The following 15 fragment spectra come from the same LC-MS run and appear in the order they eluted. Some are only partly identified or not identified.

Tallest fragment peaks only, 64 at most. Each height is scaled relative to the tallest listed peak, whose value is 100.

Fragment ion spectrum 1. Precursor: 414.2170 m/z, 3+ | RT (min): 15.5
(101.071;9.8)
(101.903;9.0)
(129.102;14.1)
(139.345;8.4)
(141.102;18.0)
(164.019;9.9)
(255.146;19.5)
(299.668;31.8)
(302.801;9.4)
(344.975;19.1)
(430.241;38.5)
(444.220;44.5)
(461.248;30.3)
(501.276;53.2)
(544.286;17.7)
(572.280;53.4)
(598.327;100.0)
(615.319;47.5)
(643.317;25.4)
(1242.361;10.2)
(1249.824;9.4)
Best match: KQ(deam)EQQPTPGAR (long shot, 15%) or KQEQQ(deam)PTPGAR (long shot, 10%) or KQEQ(deam)QPTPGAR (long shot, 10%) or KQEQQPTPGAR via the M+1 peak (long shot, 5%)
Precursor neutral mass: 1239.629 Da
Ion assignments (top candidate):
  598.33 y6
  501.28 y5
  299.67 y6++
  643.32 b5
  101.07 immonium Q

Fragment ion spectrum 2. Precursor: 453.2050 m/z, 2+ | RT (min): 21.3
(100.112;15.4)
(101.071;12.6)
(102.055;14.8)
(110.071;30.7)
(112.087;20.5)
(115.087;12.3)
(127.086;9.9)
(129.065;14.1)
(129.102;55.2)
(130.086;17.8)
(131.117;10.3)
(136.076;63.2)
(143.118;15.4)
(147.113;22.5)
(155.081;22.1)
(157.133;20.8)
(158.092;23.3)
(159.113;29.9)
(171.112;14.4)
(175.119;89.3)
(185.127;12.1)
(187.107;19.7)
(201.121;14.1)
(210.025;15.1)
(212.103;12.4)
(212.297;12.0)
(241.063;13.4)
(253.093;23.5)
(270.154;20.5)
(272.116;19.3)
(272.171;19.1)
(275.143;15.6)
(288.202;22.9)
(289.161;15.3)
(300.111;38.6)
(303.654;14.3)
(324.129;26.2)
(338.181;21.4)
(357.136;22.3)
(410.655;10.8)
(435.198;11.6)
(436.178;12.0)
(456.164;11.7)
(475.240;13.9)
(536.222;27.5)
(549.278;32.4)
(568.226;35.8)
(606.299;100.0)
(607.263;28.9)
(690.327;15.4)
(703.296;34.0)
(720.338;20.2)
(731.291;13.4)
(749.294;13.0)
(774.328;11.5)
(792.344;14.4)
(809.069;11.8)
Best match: no reliable match
Precursor neutral mass: 904.395 Da

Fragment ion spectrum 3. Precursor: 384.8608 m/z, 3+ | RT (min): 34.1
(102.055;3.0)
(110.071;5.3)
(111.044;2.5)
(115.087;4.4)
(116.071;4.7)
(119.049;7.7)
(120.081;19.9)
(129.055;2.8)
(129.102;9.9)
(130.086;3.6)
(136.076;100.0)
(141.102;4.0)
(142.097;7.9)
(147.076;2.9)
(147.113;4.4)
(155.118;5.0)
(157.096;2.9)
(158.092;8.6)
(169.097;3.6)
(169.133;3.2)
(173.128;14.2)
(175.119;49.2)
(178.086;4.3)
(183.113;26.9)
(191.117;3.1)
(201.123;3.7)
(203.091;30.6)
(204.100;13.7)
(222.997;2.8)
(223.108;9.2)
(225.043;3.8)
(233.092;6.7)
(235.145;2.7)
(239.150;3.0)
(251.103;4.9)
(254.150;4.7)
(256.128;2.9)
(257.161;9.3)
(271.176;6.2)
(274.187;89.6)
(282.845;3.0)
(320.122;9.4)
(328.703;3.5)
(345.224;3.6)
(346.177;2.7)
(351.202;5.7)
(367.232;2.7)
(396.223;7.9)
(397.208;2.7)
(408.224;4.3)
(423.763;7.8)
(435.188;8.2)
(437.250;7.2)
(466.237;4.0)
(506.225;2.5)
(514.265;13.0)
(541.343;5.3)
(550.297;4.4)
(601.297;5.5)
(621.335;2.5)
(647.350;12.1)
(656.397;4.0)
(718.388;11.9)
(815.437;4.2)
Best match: YSSPAN(-nh3)LYVR (likely, 75%)
Precursor neutral mass: 1151.561 Da
Ion assignments:
  136.08 immonium Y
  274.19 y2
  175.12 y1
  647.35 y5
  718.39 y6
  320.12 b3-H2O
  257.16 y2-NH3
  223.11 a2
  158.09 y1-NH3
  435.19 b4
  437.25 y3
  233.09 b2-H2O
  251.10 b2
  408.22 y7++
  815.44 y7
  141.10 internal-PA-CO
  169.10 internal-PA
  256.13 internal-SPA
  506.23 b5

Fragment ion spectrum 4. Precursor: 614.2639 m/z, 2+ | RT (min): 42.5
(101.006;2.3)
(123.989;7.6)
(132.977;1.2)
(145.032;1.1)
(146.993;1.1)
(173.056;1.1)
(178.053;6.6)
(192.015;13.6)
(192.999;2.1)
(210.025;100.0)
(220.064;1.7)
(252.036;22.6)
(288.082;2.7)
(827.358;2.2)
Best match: N(deam)GDIDYC(cam)ELK (likely, 80%)
Precursor neutral mass: 1226.513 Da
Ion assignments:
  288.08 b3
  827.36 y6
  173.06 b2

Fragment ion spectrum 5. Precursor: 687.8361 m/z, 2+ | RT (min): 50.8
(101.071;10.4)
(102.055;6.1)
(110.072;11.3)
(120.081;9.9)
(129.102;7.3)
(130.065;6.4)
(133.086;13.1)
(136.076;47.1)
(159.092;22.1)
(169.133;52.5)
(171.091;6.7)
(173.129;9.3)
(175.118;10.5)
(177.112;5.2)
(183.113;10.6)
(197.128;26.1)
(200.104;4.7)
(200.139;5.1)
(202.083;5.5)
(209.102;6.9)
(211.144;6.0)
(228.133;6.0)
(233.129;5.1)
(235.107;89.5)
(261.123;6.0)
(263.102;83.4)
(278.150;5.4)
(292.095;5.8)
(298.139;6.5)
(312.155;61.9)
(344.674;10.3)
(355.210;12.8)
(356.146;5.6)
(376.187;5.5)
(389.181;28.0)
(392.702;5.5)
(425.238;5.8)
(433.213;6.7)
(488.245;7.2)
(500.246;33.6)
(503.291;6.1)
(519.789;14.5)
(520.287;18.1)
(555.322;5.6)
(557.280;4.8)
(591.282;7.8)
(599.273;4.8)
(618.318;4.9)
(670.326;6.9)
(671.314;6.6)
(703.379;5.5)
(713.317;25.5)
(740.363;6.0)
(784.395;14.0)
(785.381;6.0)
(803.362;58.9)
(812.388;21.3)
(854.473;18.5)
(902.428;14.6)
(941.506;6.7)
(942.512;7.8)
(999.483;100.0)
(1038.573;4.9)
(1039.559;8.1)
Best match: unknown
Precursor neutral mass: 1373.658 Da

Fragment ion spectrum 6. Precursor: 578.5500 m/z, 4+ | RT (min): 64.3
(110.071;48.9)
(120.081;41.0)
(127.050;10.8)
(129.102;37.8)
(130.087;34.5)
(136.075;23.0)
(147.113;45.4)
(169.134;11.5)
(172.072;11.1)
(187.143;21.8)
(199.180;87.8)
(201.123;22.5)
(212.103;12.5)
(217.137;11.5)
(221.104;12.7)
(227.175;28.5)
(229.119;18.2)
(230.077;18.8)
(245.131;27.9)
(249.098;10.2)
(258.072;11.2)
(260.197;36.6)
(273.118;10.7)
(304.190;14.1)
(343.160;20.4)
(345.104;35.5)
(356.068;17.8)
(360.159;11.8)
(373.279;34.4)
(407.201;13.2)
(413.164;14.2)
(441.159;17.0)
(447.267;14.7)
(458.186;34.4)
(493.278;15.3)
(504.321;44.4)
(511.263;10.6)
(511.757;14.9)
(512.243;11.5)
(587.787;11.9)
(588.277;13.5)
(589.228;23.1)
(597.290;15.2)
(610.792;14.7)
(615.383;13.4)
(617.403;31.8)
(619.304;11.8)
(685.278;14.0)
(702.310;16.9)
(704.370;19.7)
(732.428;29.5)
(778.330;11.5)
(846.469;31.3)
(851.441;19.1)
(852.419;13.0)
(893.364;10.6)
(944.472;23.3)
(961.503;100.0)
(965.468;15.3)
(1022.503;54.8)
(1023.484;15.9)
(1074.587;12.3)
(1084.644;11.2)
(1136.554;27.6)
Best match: IIT(fo)HPNFNGNTLDNDIMLIK (toss-up, 60%) or (fo)-IITHPNFNGNTLDNDIMLIK (long shot, 30%)
Organism: Sus scrofa
Precursor neutral mass: 2310.171 Da
Ion assignments (top candidate):
  961.50 y8
  199.18 a2
  1022.50 b9
  110.07 immonium H
  147.11 y1
  504.32 y4
  120.08 immonium F
  129.10 y1-H2O
  260.20 y2
  345.10 internal-DND
  130.09 y1-NH3
  373.28 y3
  458.19 internal-LDND
  617.40 y5
  846.47 y7
  732.43 y6
  227.18 b2
  245.13 internal-IM
  1136.55 b10
  944.47 y8-NH3
  201.12 internal-LD-CO
  187.14 y3++
  343.16 internal-LDN
  704.37 b6
  851.44 b7
  230.08 internal-DN
  229.12 internal-LD
  493.28 b4
  511.76 b9++
  610.79 b11-NH3++
  852.42 y15-H2O++
  212.10 internal-PN
  1074.59 y9
  619.30 b11++
  360.16 internal-DIM
  217.14 internal-IM-CO
  172.07 internal-NG
  273.12 internal-GNT

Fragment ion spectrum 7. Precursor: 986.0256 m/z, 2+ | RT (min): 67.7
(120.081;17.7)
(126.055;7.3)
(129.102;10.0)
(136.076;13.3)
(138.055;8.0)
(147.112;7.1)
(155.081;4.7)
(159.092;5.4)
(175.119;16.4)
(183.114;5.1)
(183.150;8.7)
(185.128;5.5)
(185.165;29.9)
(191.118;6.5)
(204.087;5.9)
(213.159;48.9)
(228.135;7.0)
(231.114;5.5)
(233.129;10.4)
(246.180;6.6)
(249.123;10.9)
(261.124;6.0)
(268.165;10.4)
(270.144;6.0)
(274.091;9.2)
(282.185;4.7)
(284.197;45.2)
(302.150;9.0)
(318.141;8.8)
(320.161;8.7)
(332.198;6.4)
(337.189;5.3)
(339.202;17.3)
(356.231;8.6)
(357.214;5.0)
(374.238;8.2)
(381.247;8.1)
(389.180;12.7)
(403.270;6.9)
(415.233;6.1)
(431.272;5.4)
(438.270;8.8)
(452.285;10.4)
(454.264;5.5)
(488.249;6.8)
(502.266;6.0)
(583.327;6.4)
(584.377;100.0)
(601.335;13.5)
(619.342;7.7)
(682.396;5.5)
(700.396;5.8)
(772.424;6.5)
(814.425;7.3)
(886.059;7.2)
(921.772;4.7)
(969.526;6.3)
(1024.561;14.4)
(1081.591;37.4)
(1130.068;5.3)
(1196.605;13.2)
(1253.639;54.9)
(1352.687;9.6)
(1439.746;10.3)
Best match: VLAFTSVGDGPLS(fo)DPIQVK (very likely, 85%)
Monoisotopic mass: 1970.0361 Da
Precursor neutral mass: 1970.037 Da
Ion assignments:
  584.38 y5
  1253.64 y12
  213.16 b2
  284.20 b3
  1081.59 y10
  185.17 a2
  120.08 immonium F
  339.20 internal-PIQ
  1024.56 y9
  601.34 b6-H2O
  1196.61 y11
  249.12 internal-FT
  268.17 internal-GPL
  1439.75 y14
  129.10 y1-H2O
  1352.69 y13
  302.15 internal-AFT-H2O
  438.27 internal-PIQV
  320.16 internal-AFT
  374.24 y3
  619.34 b6
  814.43 y7
  147.11 y1
  228.14 internal-QV
  403.27 a4
  246.18 y2
  700.40 b7-H2O
  185.13 internal-LA
  231.11 internal-FT-H2O
  431.27 b4
  357.21 y3-NH3
  155.08 internal-GP

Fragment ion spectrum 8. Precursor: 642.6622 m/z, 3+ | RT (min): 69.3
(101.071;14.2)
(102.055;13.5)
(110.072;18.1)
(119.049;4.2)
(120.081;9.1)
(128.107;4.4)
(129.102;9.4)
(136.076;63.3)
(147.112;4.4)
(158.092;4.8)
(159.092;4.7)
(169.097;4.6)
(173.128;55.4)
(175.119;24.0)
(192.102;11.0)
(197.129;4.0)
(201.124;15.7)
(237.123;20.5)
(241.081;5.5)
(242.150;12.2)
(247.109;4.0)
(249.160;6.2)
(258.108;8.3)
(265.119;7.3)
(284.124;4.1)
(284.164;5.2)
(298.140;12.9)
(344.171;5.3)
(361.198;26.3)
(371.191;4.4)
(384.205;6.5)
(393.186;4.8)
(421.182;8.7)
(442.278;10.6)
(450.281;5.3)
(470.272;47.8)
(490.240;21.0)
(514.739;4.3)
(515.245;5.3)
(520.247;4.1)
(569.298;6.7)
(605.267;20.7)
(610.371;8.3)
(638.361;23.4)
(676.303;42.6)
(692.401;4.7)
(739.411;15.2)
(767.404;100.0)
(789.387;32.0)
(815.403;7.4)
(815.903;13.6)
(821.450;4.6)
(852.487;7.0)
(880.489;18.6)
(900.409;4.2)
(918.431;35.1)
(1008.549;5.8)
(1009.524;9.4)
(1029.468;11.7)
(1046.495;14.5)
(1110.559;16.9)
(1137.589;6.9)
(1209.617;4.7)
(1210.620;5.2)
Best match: (cam)-M(ox)AWTLIEQLQGGSYKK (long shot, 30%) or (cam)-MAW(ox)TLIEQLQGGSYKK (long shot, 10%)
Precursor neutral mass: 1924.965 Da
Ion assignments (top candidate):
  767.40 y7
  136.08 immonium Y
  676.30 b5
  918.43 b7
  789.39 b6
  880.49 y8
  1046.50 b8
  101.07 immonium Q
  102.06 immonium E
  1029.47 b8-NH3
  129.10 y1-H2O
  1137.59 y10
  569.30 y10++
  384.21 y7++
  1008.55 y9
  159.09 immonium W
  147.11 y1
  371.19 internal-IEQ

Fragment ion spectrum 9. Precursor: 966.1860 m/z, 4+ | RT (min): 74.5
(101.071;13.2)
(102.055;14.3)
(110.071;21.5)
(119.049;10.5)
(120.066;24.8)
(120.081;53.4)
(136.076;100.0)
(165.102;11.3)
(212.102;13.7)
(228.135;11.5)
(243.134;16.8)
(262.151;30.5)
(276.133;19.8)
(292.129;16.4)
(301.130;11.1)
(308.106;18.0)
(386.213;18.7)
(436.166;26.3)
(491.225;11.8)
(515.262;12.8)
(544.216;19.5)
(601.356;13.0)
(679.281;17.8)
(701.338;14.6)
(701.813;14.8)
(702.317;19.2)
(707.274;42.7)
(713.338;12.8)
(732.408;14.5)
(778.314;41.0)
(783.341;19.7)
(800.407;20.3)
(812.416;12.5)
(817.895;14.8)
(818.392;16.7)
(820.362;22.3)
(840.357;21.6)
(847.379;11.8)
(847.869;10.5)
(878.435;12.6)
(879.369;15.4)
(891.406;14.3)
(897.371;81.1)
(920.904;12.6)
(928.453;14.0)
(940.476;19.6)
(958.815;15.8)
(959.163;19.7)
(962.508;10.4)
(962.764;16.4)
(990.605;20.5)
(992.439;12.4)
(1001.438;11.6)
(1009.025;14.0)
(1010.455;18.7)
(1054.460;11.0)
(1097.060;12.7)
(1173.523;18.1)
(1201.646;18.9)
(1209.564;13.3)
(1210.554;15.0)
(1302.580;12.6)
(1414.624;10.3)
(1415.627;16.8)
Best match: TQRPAMVQTEDQYQFC(cam)YRAALEYLGSFDHYAT via the M+2 peak (long shot, 20%) or TQRPAMVQTEDQ(deam)YQFC(cam)YRAALEYLGSFDHYAT via the M+1 peak (long shot, 20%) or TQRPAMVQTEDQYQ(deam)FC(cam)YRAALEYLGSFDHYAT via the M+1 peak (long shot, 20%) or TQRPAMVQ(deam)TEDQYQFC(cam)YRAALEYLGSFDHYAT via the M+1 peak (long shot, 20%)
Precursor neutral mass: 3860.715 Da (M+2 peak)
Ion assignments (top candidate):
  136.08 immonium Y
  897.37 y8
  120.08 immonium F
  436.17 internal-QFC(cam)
  120.07 y1
  840.36 y7
  110.07 immonium H
  386.21 b3
  1010.46 y9
  1173.52 y10
  1415.63 y12
  292.13 internal-GSF
  879.37 y8-H2O
  102.06 y1-H2O
  212.10 b2-H2O
  101.07 immonium Q
  1302.58 y11
  992.44 b16++
  491.23 y4

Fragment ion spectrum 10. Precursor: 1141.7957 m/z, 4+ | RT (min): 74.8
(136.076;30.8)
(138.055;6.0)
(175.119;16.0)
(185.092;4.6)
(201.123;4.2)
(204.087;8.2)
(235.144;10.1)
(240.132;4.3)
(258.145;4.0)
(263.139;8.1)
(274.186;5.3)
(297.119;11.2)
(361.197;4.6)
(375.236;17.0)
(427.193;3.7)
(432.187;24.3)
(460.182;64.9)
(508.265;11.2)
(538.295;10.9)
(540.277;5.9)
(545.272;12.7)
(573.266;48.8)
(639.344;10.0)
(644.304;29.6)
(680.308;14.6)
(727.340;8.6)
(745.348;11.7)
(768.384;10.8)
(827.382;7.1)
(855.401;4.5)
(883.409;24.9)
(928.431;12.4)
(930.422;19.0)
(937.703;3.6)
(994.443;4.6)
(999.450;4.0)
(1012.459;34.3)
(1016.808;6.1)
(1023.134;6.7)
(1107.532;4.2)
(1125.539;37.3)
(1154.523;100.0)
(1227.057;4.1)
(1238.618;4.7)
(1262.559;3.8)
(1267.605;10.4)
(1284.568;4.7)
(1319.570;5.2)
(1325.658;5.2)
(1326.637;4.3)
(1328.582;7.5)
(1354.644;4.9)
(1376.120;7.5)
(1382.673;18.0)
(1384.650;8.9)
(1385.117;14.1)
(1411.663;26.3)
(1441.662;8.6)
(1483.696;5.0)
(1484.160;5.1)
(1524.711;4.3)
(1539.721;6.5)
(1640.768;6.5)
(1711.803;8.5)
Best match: unidentified
Precursor neutral mass: 4563.154 Da

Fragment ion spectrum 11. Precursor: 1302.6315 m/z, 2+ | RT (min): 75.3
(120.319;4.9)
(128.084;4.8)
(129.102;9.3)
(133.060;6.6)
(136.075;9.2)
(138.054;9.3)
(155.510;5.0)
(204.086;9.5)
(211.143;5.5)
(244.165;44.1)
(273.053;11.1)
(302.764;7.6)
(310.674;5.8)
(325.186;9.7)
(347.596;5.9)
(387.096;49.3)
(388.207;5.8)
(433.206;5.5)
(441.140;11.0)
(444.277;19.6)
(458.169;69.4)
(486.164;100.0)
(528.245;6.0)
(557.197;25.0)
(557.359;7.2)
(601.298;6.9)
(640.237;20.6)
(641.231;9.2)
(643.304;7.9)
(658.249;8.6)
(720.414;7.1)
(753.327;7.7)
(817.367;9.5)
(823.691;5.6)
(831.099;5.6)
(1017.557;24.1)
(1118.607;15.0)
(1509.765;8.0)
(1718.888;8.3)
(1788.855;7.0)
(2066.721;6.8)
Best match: C(pyrocam)ENVATLDPINFETPEAYISLPK (likely, 75%)
Precursor neutral mass: 2603.248 Da
Ion assignments:
  486.16 b4
  458.17 a4
  387.10 b3
  244.17 y2
  557.20 b5
  1017.56 y9
  640.24 b6-H2O
  444.28 y4
  1118.61 y10
  273.05 b2
  325.19 internal-PIN
  129.10 y1-H2O
  136.08 immonium Y
  641.23 b6-NH3
  658.25 b6
  1718.89 y15
  753.33 b7-H2O
  557.36 y5
  601.30 internal-PINFE
  211.14 internal-PI

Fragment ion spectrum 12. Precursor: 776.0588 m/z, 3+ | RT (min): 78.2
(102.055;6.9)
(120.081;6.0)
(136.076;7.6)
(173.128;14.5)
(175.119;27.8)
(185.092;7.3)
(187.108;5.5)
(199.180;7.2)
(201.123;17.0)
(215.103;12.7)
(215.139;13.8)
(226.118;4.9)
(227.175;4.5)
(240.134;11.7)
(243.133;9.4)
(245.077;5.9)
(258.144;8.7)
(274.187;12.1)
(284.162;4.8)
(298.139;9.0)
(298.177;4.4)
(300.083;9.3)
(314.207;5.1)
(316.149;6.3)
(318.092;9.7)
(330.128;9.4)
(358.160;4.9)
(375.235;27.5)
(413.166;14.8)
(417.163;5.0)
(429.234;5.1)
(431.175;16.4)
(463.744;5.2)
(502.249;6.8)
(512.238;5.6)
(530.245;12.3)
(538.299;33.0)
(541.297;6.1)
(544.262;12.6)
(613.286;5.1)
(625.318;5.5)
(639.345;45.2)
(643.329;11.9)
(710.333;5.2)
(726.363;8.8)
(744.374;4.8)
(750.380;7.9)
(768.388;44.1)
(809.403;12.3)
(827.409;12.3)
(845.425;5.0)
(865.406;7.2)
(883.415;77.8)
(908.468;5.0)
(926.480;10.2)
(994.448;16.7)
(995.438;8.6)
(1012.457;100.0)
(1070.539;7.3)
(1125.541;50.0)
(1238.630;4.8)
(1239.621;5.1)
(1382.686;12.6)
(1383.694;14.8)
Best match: VDDSLLTTVGSLLEDETYTVR (near certain, 99%)
Monoisotopic mass: 2325.1588 Da
Precursor neutral mass: 2325.155 Da
Ion assignments:
  1012.46 y8
  883.42 y7
  1125.54 y9
  639.35 y5
  768.39 y6
  538.30 y4
  175.12 y1
  375.24 y3
  201.12 internal-SL
  994.45 y8-H2O
  431.18 internal-DDSL
  1383.69 y12 iso1
  173.13 internal-SL-CO
  215.14 internal-LT
  215.10 b2
  1382.69 y12
  827.41 b8-H2O
  530.25 b5
  274.19 y2
  643.33 b6
  240.13 internal-TVG-H2O
  926.48 b9-H2O
  318.09 internal-DDS
  330.13 b3
  243.13 internal-LE
  300.08 internal-DDS-H2O
  298.14 internal-DSL-H2O
  726.36 b7-H2O
  258.14 internal-TVG
  995.44 y8-NH3
  750.38 y6-H2O
  136.08 immonium Y
  1070.54 b11-H2O
  199.18 internal-LL-CO
  865.41 y7-H2O
  102.06 immonium E
  502.25 a5
  316.15 internal-DSL
  245.08 internal-ED
  512.24 b5-H2O
  625.32 b6-H2O
  187.11 a2
  314.21 internal-SLL
  429.23 internal-DSLL
  845.43 b8
  417.16 b4
  358.16 internal-LED
  744.37 b7
  1238.63 y10
  227.18 internal-LL

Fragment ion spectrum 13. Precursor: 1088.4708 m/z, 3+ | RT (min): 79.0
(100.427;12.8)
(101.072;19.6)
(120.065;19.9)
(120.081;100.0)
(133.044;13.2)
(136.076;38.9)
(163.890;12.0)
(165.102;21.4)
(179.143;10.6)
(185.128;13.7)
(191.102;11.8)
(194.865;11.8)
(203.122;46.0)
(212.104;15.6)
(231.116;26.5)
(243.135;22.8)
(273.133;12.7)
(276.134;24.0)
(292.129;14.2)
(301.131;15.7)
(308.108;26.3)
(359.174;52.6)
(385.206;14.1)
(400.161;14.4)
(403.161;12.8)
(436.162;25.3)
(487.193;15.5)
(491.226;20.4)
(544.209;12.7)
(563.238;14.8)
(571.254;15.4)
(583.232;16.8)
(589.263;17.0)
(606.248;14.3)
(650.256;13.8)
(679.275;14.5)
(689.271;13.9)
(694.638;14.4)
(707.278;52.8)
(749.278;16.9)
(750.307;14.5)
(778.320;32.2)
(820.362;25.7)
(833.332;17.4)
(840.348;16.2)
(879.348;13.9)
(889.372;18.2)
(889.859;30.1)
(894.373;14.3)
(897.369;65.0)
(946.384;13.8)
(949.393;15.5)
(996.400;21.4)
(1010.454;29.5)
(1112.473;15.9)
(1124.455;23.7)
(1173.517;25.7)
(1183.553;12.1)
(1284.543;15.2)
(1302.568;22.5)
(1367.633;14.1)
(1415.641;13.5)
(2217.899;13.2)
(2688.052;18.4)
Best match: MVQTEDEYQFC(cam)FQAALEYLGSFDHYAT (near certain, 99%)
Monoisotopic mass: 3262.3900 Da
Precursor neutral mass: 3262.391 Da
Ion assignments:
  120.08 immonium F
  897.37 y8
  359.17 b3
  203.12 a2
  136.08 immonium Y
  1010.45 y9
  231.12 b2
  308.11 internal-FC(cam)
  1173.52 y10
  436.16 internal-QFC(cam)
  276.13 internal-QF
  1124.46 b9
  243.14 internal-LE
  1302.57 y11
  996.40 b8
  491.23 y4
  120.07 y1
  101.07 immonium Q
  833.33 b7
  589.26 b5
  583.23 internal-QFC(cam)F
  840.35 y7
  301.13 internal-HY
  487.19 internal-SFDH
  571.25 b5-H2O
  1284.54 y11-H2O
  400.16 internal-FDH
  606.25 y5
  292.13 internal-YQ
  385.21 internal-AALE
  879.35 y8-H2O
  185.13 internal-AL
  1415.64 y12
  133.04 immonium C(cam)
  273.13 internal-HY-CO
  191.10 y2

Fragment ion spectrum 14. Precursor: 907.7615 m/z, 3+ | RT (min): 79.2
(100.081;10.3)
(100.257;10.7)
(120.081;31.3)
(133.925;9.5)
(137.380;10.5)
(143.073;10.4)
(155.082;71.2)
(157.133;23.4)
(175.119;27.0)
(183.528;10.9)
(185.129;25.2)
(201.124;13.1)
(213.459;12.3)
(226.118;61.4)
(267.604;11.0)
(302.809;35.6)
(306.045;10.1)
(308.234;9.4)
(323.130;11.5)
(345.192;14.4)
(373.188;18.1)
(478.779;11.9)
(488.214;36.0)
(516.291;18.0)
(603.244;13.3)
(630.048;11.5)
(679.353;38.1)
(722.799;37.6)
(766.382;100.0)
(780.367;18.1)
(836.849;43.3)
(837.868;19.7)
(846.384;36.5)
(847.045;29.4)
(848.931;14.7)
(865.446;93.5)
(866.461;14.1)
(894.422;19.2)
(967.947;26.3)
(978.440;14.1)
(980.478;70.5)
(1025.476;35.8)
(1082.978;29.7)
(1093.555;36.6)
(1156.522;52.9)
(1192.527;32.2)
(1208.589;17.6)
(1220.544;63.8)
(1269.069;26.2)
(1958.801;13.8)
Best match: IAPGAFDDFLDSLEDLDVSYNNLR plus a sodium ion in place of a proton (+21.982 Da), site not determined (very likely, 90%)
Precursor neutral mass: 2720.263 Da
Ion assignments:
  766.38 y6
  865.45 y7
  155.08 internal-PG
  980.48 y8
  1220.54 y21++
  226.12 internal-APG
  1156.52 y19++
  679.35 y5
  1093.56 y9
  846.38 y22+++
  488.21 internal-PGAFD
  1025.48 y17++
  120.08 immonium F
  1082.98 y18++
  175.12 y1
  967.95 y16++
  1269.07 y22++
  185.13 b2
  157.13 a2
  837.87 y14++
  894.42 y15++
  780.37 y13++
  373.19 internal-PGAF
  516.29 y4
  1208.59 y10
  603.24 internal-PGAFDD
  201.12 internal-SL

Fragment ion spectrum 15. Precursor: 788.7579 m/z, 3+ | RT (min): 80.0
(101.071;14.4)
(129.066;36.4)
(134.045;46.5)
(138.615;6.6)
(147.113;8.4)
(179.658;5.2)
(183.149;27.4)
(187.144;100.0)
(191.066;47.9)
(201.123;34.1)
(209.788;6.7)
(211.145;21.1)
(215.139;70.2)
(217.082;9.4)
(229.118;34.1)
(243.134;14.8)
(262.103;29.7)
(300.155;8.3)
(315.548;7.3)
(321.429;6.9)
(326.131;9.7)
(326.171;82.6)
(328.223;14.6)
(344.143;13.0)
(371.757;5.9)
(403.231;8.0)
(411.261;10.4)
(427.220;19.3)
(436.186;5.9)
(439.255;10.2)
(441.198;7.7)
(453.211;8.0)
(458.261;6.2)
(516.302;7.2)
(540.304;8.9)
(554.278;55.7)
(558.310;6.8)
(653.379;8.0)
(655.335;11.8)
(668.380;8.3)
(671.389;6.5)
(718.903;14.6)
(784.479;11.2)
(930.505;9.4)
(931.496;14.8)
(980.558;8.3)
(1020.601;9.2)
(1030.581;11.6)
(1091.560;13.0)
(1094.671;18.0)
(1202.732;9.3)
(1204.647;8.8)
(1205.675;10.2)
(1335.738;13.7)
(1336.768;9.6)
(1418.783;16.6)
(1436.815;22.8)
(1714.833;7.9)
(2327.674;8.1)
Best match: TLLETLLVHSLDTPLDIDIAGD (near certain, 99%)
Monoisotopic mass: 2363.2472 Da
Precursor neutral mass: 2363.252 Da
Ion assignments:
  187.14 a2
  326.17 internal-PLD
  215.14 b2
  554.28 internal-PLDID
  191.07 y2
  134.05 y1
  129.07 internal-AG
  201.12 internal-SL
  229.12 internal-LD
  262.10 y3
  183.15 internal-PL-CO
  211.15 internal-PL
  427.22 internal-LDTP
  1418.78 b13-H2O
  243.13 internal-LE
  718.90 b13++
  328.22 b3
  101.07 internal-AG-CO
  344.14 internal-DID
  784.48 b7
  439.26 b4-H2O
  217.08 internal-DT
  1020.60 b9
  540.30 b5-H2O
  300.16 internal-DIA
  668.38 b12++
  453.21 internal-HSLD
  558.31 b5

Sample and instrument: Organisms in this study: Mus musculus and Rattus norvegicus. The proteins underwent trypsin digestion.